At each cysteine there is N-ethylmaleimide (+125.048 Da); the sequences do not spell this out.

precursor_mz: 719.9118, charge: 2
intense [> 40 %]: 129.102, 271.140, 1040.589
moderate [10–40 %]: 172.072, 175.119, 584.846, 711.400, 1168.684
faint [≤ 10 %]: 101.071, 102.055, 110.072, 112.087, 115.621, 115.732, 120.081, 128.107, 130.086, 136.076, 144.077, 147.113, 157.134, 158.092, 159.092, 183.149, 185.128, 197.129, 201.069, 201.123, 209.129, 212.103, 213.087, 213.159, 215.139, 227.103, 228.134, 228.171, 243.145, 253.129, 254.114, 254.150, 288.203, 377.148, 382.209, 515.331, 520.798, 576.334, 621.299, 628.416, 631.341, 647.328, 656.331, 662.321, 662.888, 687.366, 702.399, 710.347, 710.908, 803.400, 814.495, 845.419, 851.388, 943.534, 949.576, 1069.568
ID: NGVKPEWLIVQR - 0.99
Molecular formula: C66H107N19O17 | Share of listed intensity explained: 64% | Cleavages seen: 9 of 11 | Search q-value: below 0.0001 | Observed mass: 1437.809 Da
Peak annotations: Imm-Q 101.071; Imm-E 102.055; Imm-R-NH3 112.087; a2 144.077; y1-NH3 158.092; Imm-W 159.092; b2 172.072; y1 175.119; int. IV 213.159; int. PE 227.103; int. VQ 228.134; int. VK 228.171; a3 243.145; b3-H2O 253.129; b3-NH3 254.114; b3 271.140; b4-NH3 382.209; y4 515.331; y8 2+ 520.798; y9-NH3 2+ 576.334; y9 2+ 584.846; y5 628.416; y11 2+ 662.888; precursor-H2O 2+ 710.908; precursor-NH3 2+ 711.400; y6 814.495; y7 943.534; y8 1040.589; y9 1168.684

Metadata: Sample species: Drosophila melanogaster. Recorded for this sample: strain: S2R+; material: cells; genotype: control knockdown (lacZ dsRNA). Digested with trypsin. The measurements used Q Exactive Plus as the mass spectrometer and HCD for fragmentation.